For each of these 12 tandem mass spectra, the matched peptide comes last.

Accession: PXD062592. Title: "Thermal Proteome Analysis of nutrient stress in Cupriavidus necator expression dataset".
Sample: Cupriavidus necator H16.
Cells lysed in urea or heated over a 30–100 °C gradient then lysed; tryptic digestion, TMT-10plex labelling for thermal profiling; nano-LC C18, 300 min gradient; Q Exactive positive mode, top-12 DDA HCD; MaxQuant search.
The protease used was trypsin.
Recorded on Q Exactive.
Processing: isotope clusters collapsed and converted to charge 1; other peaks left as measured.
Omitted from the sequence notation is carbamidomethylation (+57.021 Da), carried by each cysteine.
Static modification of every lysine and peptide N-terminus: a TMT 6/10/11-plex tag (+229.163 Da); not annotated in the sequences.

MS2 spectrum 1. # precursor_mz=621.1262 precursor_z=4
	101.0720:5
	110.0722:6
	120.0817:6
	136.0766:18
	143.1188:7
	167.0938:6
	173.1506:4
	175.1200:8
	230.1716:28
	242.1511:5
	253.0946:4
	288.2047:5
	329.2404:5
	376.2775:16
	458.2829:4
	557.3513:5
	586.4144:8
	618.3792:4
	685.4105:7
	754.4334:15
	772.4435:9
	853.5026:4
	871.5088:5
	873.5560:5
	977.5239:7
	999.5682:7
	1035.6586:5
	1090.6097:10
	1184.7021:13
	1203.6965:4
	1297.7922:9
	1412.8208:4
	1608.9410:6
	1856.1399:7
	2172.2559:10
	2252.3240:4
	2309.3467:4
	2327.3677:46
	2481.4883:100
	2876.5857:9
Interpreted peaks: immonium F at 120.0817; immonium Y at 136.0766; whole tag at 230.1716; b1 at 329.2404; y1 at 376.2775; b6 at 873.5560; y6 at 1035.6586; b9 at 1184.7021; y8 at 1297.7922; y9 at 1412.8208; y11 at 1608.9410; precursor at 2481.4883
Assignment: VAFVARPVDYVASSGKK
How sure: probable
Error: +1.3 ppm | Matched intensity: 50% | Neutral mass: 2480.476 Da | Residues whose order the peaks leave open: A2-R6, P7-V8, Y10-V11, A12-K16

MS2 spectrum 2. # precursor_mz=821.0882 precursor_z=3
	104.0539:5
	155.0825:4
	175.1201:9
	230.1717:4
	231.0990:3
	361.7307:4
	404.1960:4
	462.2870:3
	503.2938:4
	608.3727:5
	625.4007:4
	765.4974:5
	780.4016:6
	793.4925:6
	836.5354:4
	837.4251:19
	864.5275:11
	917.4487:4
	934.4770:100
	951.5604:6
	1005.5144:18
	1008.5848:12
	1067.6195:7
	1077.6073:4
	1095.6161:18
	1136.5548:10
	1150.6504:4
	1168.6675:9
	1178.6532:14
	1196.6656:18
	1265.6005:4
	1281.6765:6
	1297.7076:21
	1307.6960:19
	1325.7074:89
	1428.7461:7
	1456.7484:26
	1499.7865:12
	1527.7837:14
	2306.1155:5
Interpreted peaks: immonium M at 104.0539; PG internal at 155.0825; y1 at 175.1201; whole tag at 230.1717; TE internal at 231.0990; b5^2+ at 361.7307; y4 at 503.2938; b4-17 at 608.3727; b4 at 625.4007; a6 at 765.4974; y7 at 780.4016; b6 at 793.4925; a7 at 836.5354; y8 at 837.4251; b7 at 864.5275; y9-17 at 917.4487; y9 at 934.4770; b8 at 951.5604; y10 at 1005.5144; b9 at 1008.5848; a10 at 1067.6195; b10-18 at 1077.6073; b10 at 1095.6161; y11 at 1136.5548; a11 at 1168.6675; b11-18 at 1178.6532; b11 at 1196.6656; y12 at 1265.6005; a12 at 1297.7076; b12-18 at 1307.6960; b12 at 1325.7074; a13 at 1428.7461; b13 at 1456.7484; a14 at 1499.7865; b14 at 1527.7837
Assignment: RAPAPAASGSTEMAPGGGYTVQR
How sure: secure
Error: +1.8 ppm | Matched intensity: 96% | Neutral mass: 2460.243 Da | Residues whose order the peaks leave open: R1-A4, G17-Y19, T20-Q22

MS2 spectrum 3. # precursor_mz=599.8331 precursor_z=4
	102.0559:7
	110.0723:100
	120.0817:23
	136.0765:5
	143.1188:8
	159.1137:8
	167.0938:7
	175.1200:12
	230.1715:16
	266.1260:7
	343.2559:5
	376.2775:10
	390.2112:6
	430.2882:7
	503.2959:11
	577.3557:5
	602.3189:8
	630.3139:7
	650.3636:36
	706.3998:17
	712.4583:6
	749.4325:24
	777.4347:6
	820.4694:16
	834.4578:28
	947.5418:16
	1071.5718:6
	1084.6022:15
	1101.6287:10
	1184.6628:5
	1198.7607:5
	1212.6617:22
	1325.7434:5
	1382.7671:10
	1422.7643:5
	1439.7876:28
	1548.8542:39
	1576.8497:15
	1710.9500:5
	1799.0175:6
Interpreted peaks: immonium E at 102.0559; immonium H at 110.0723; immonium F at 120.0817; y1 at 175.1200; whole tag at 230.1715; HQ internal at 266.1260; b1 at 343.2559; y3 at 390.2112; b2 at 430.2882; y4 at 503.2959; b3 at 577.3557; y5 at 650.3636; b4 at 706.3998; y6 at 749.4325; b5 at 777.4347; y7 at 820.4694; b6 at 834.4578; b7 at 947.5418; y10 at 1071.5718; b8 at 1084.6022; y11 at 1184.6628; b9 at 1212.6617; b10 at 1325.7434; b11 at 1382.7671; b12-17 at 1422.7643; b12 at 1439.7876; a13 at 1548.8542; b13 at 1576.8497
Assignment: LSFEAGIHQLGGHAVFLNTR
How sure: secure
Error: +2.9 ppm | Matched intensity: 85% | Neutral mass: 2395.303 Da | Residues whose order the peaks leave open: N18-T19

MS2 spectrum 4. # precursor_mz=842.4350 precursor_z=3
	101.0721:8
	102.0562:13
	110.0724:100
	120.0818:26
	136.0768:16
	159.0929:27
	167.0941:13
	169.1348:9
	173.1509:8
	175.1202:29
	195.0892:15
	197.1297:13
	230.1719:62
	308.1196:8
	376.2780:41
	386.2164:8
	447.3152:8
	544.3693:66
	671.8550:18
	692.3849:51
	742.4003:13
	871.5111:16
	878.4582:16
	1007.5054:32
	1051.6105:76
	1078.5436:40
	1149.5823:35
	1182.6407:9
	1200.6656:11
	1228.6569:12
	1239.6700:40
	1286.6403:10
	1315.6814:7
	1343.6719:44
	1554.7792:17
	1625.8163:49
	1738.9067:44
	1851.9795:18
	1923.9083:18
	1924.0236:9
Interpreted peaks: immonium E at 102.0562; immonium H at 110.0724; immonium F at 120.0818; immonium W at 159.0929; HG-28 internal at 167.0941; PV-28 internal at 169.1348; y1 at 175.1202; HG internal at 195.0892; PV internal at 197.1297; whole tag at 230.1719; y4 at 386.2164; b4 at 692.3849; y7 at 742.4003; b5 at 878.4582; b6 at 1007.5054; y10 at 1051.6105; b7 at 1078.5436; b8 at 1149.5823; y11 at 1182.6407; y12 at 1239.6700; b9 at 1286.6403; b10 at 1343.6719
Assignment: FSLDWEAAHGMPVIWVAGPGR
How sure: secure
Error: -2.2 ppm | Matched intensity: 64% | Neutral mass: 2524.283 Da | Residues whose order the peaks leave open: F1-D4, P12-I14, W15-A17, G18-G20

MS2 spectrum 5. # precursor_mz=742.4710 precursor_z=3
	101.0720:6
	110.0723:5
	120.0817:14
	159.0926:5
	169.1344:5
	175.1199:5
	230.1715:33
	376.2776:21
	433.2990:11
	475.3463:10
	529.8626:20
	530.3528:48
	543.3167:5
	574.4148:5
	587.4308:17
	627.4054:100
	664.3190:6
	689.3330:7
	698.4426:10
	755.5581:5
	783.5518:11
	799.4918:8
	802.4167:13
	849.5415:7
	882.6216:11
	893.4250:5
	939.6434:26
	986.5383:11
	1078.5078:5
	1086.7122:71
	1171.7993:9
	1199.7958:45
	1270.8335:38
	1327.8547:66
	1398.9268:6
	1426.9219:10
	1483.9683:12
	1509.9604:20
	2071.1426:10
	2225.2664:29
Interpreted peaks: immonium F at 120.0817; whole tag at 230.1715; y1 at 376.2776; y2 at 433.2990; y3 at 530.3528; b1 at 587.4308; y4 at 627.4054; y5 at 698.4426; a3 at 755.5581; b3 at 783.5518; y6 at 799.4918; b4 at 882.6216; b5 at 939.6434; b6 at 1086.7122; a7 at 1171.7993; b7 at 1199.7958; b8 at 1270.8335; b9 at 1327.8547; a10 at 1398.9268; b10 at 1426.9219; b11-18 at 1509.9604
Assignment: KPVVGFIAGVTAPPGK
How sure: secure
Error: -0.2 ppm | Matched intensity: 77% | Neutral mass: 2224.391 Da | Residues whose order the peaks leave open: P2-V3

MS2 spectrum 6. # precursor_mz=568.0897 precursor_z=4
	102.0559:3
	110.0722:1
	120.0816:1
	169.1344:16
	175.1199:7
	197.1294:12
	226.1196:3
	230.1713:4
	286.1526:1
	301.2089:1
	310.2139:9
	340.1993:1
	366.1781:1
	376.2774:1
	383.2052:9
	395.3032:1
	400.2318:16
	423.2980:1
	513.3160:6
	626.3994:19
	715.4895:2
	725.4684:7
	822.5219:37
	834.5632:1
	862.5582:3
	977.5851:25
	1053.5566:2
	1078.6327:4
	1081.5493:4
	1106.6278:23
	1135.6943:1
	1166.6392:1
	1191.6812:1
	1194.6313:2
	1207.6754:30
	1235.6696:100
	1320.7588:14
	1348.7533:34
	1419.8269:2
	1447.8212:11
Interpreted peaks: immonium E at 102.0559; immonium F at 120.0816; VP-28 internal at 169.1344; y1 at 175.1199; VP internal at 197.1294; PQ internal at 226.1196; whole tag at 230.1713; y2-17 at 286.1526; b1 at 301.2089; IVP internal at 310.2139; y3-17 at 383.2052; y3 at 400.2318; PVLI internal at 423.2980; y4 at 513.3160; y5 at 626.3994; b3 at 715.4895; y6 at 725.4684; y7 at 822.5219; a4 at 834.5632; b4 at 862.5582; b5 at 977.5851; a6 at 1078.6327; b6 at 1106.6278; a7 at 1207.6754; b7 at 1235.6696; a8 at 1320.7588; b8 at 1348.7533; a9 at 1419.8269; b9 at 1447.8212
Assignment: AGKFDEEIVPVLIPQR
How sure: secure
Error: +2.2 ppm | Matched intensity: 96% | Neutral mass: 2268.330 Da | Residues whose order the peaks leave open: G2-K3, P14-Q15

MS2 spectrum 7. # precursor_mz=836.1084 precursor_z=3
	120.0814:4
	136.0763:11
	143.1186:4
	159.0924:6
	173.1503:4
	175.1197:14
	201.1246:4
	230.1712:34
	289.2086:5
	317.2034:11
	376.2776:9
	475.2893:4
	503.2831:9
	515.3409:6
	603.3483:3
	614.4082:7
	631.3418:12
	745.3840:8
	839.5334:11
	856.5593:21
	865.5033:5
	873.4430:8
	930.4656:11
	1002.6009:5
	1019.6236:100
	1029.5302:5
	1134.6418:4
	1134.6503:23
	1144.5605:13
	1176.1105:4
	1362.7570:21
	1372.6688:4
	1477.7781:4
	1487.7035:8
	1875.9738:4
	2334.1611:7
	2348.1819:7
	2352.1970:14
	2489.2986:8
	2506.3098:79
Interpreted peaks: immonium Y at 136.0763; immonium W at 159.0924; y1 at 175.1197; whole tag at 230.1712; a1 at 289.2086; b1 at 317.2034; a2 at 475.2893; b2 at 503.2831; a3 at 603.3483; b3 at 631.3418; b4 at 745.3840; y5-17 at 839.5334; y5 at 856.5593; b5 at 873.4430; b6 at 930.4656; y6-17 at 1002.6009; y6 at 1019.6236; b7 at 1029.5302; y7 at 1134.6503; b8 at 1144.5605; y9 at 1362.7570; b10 at 1372.6688; y10 at 1477.7781; b11 at 1487.7035; y14 at 1875.9738; precursor at 2506.3098
Assignment: SWQNQGVDLDDYPNLKR
How sure: secure
Error: +0.6 ppm | Matched intensity: 83% | Neutral mass: 2505.303 Da | Residues whose order the peaks leave open: L9-D10, P13-K16

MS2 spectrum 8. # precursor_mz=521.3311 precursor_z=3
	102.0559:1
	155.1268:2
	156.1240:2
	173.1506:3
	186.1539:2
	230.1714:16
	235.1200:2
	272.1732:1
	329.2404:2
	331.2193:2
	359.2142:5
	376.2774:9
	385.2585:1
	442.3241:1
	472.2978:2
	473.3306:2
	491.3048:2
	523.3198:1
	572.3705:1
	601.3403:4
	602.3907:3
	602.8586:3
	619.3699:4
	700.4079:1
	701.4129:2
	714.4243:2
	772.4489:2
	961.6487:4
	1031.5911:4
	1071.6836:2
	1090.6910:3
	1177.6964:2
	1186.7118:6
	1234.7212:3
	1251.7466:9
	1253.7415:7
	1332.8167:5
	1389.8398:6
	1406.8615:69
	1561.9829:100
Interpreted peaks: immonium E at 102.0559; whole tag at 230.1714; a1 at 331.2193; b1 at 359.2142; y1 at 376.2774; b2 at 472.2978; y2 at 491.3048; b3 at 601.3403; y6^2+ at 602.3907; b4 at 714.4243; y4 at 961.6487; b5 at 1071.6836; y5 at 1090.6910; b6 at 1186.7118; precursor at 1561.9829
Assignment: EIELKDK
How sure: probable
Error: +1.2 ppm | Matched intensity: 54% | Neutral mass: 1560.971 Da | Residues whose order the peaks leave open: none

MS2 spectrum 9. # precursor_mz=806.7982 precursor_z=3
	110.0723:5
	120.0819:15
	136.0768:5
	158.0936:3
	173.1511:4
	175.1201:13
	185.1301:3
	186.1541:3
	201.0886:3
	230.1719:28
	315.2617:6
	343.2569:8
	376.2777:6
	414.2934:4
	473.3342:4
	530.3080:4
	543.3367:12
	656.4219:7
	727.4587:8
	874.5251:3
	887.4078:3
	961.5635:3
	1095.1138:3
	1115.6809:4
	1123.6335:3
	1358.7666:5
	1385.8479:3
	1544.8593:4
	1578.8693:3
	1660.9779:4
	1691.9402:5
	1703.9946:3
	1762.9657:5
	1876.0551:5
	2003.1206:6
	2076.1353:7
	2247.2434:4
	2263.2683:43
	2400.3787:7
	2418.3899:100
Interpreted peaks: immonium F at 120.0819; y1-17 at 158.0936; y1 at 175.1201; whole tag at 230.1719; a1 at 315.2617; b1 at 343.2569; b2 at 414.2934; y5 at 530.3080; b3 at 543.3367; b4 at 656.4219; b5 at 727.4587; b6 at 874.5251; b7 at 961.5635; y8 at 1115.6809; y10 at 1358.7666; y12 at 1544.8593; b11 at 1660.9779; y13 at 1691.9402; y14 at 1762.9657; y15 at 1876.0551; b14 at 2003.1206; y17 at 2076.1353; precursor at 2418.3899
Assignment: LAEIAFSVNEKVENIGAR
How sure: secure
Error: +1.8 ppm | Matched intensity: 71% | Neutral mass: 2417.373 Da | Residues whose order the peaks leave open: N9-E10, V12-E13, I15-A17

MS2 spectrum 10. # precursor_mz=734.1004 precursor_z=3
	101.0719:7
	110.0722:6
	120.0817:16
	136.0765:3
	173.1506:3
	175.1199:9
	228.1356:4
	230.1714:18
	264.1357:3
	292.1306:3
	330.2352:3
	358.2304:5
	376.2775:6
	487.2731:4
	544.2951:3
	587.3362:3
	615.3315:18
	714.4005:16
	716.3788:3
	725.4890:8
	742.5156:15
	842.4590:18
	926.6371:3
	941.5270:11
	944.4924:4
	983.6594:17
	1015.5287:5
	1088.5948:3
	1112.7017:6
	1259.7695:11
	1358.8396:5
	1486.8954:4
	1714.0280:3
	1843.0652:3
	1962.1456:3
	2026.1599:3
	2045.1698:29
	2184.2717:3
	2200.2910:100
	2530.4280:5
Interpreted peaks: immonium Q at 101.0719; immonium F at 120.0817; y1 at 175.1199; VQ internal at 228.1356; whole tag at 230.1714; a1 at 330.2352; b1 at 358.2304; b2 at 487.2731; b3 at 544.2951; a4 at 587.3362; b4 at 615.3315; b5 at 714.4005; y4-17 at 725.4890; y4 at 742.5156; b6 at 842.4590; y6 at 926.6371; b7 at 941.5270; y7 at 983.6594; b8 at 1088.5948; y8 at 1112.7017; y9 at 1259.7695; y10 at 1358.8396; y11 at 1486.8954; y14 at 1714.0280; y15 at 1843.0652; precursor at 2200.2910
Assignment: QEGAVQVFEGALPIKR
How sure: secure
Error: +0.6 ppm | Matched intensity: 80% | Neutral mass: 2199.279 Da | Residues whose order the peaks leave open: A11-L12, P13-K15

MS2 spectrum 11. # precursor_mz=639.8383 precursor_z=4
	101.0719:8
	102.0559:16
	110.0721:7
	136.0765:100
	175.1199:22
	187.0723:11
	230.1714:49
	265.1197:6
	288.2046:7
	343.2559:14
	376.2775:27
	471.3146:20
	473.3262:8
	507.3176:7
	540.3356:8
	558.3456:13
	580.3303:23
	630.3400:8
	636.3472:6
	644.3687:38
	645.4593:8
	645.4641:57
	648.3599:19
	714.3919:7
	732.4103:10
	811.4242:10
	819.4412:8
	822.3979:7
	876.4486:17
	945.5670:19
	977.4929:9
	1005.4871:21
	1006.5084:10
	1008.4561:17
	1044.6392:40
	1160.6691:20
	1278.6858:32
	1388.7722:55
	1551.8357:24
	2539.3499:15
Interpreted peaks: immonium Q at 101.0719; immonium E at 102.0559; immonium Y at 136.0765; GE internal at 187.0723; whole tag at 230.1714; YT internal at 265.1197; b1 at 343.2559; y1 at 376.2775; b2 at 471.3146; b3-18 at 540.3356; b3 at 558.3456; y8^2+ at 580.3303; y9^2+ at 644.3687; y3 at 645.4593; b5-18 at 714.3919; b5 at 732.4103; b6 at 819.4412; b7 at 876.4486; y6 at 945.5670; y7 at 1044.6392; y10 at 1388.7722; y11 at 1551.8357
Assignment: LQSSSSGEYTQDVANDIRK
How sure: secure
Error: +0.3 ppm | Matched intensity: 65% | Neutral mass: 2555.324 Da | Residues whose order the peaks leave open: A14-D16, I17-R18

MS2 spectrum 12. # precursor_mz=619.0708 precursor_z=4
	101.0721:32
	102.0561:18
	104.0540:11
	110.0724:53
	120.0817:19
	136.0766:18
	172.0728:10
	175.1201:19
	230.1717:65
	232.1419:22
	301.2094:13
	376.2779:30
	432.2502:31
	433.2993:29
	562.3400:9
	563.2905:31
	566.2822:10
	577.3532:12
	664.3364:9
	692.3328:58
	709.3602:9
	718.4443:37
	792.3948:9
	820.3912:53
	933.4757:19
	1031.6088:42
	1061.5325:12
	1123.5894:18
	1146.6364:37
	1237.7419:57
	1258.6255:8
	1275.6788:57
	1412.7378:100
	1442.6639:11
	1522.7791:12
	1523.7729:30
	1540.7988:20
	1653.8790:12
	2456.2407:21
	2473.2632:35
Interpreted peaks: immonium Q at 101.0721; immonium E at 102.0561; immonium M at 104.0540; immonium H at 110.0724; whole tag at 230.1717; b1 at 301.2094; y1 at 376.2779; b2 at 432.2502; y2 at 433.2993; y3 at 562.3400; b3 at 563.2905; a4 at 664.3364; b4 at 692.3328; y4 at 718.4443; a5 at 792.3948; b5 at 820.3912; b6 at 933.4757; y7 at 1031.6088; b7 at 1061.5325; y8 at 1146.6364; y9 at 1275.6788; y10 at 1412.7378; b10 at 1442.6639; y11-18 at 1522.7791; y11-17 at 1523.7729; y11 at 1540.7988; y12 at 1653.8790; precursor at 2473.2632
Assignment: AMMEQLQHEDVVDREGK
How sure: secure
Error: +1.4 ppm | Matched intensity: 80% | Neutral mass: 2472.254 Da | Residues whose order the peaks leave open: V11-D13